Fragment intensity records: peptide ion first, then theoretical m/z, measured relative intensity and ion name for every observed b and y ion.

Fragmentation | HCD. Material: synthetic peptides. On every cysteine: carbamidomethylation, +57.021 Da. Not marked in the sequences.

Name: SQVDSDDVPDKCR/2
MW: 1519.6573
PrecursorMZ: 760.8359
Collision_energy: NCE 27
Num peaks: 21
175.119 7 y1
216.098 95 b2
315.166 17 b3
335.150 10 y2
430.193 16 b4
463.245 21 y3
517.225 9 b5
546.243 16 y9^2+
603.756 18 y10^2+
632.252 7 b6
653.291 51 y11^2+
675.324 100 y5
717.320 11 y12^2+
747.279 17 b7
774.393 39 y6
846.348 23 b8
889.420 25 y7
1004.447 20 y8
1091.479 24 y9
1206.505 61 y10
1305.574 40 y11

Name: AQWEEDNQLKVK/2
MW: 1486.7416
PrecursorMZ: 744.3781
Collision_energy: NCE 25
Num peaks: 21
147.113 23 y1
200.103 69 b2
246.181 24 y2
374.276 15 y3
386.182 18 b3
487.360 4 y4
515.225 9 b4
644.267 3 b5
644.830 100 y10^2+
671.325 3 b11^2+
708.859 8 y11^2+
729.462 20 y6
759.294 5 b6
844.489 20 y7
973.531 32 y8
1001.396 4 b8
1102.574 41 y9
1114.480 9 b9
1242.575 3 b10
1288.653 70 y10
1341.643 16 b11

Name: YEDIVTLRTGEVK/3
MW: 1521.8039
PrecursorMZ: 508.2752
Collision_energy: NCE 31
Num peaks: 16
147.113 22 y1
246.181 27 y2
293.113 25 b2
401.743 1 y7^2+
408.140 14 b3
432.245 2 y4
452.267 13 y8^2+
501.801 31 y9^2+
533.293 3 y5
558.343 21 y10^2+
615.856 100 y11^2+
680.378 45 y12^2+
689.394 4 y6
802.478 4 y7
903.526 14 y8
1002.594 9 y9